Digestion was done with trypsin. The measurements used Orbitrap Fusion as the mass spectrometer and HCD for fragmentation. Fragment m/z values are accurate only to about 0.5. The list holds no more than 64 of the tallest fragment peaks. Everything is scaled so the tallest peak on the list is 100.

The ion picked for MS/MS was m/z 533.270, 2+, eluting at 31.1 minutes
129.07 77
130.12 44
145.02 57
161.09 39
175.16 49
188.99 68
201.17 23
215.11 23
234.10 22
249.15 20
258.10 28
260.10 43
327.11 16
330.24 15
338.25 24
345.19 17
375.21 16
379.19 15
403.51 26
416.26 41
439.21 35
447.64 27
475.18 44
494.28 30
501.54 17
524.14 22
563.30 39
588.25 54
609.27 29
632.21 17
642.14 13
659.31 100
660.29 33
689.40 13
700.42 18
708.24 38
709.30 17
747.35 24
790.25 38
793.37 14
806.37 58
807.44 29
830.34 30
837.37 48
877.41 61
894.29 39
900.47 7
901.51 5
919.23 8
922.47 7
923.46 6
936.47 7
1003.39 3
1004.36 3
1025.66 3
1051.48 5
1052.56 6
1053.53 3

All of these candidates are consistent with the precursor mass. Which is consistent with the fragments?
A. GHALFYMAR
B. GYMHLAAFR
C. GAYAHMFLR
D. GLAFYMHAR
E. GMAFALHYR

Option E.

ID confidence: firm, 99%
What each peak is: y_1 +R at 175.16, y_2 +Y at 338.25, y_3 +H at 475.18, y_4 +L at 588.25, y_5 +A at 659.31, y_5++ at 330.24, y_6 +F at 806.37, y_7 +A at 877.41, y_7++ at 439.21, b_2 +GM at 188.99, b_3 +A at 260.10, a_2 at 161.09, p-H2O++ at 524.14, y_5 13C at 660.29, y_6 13C at 807.44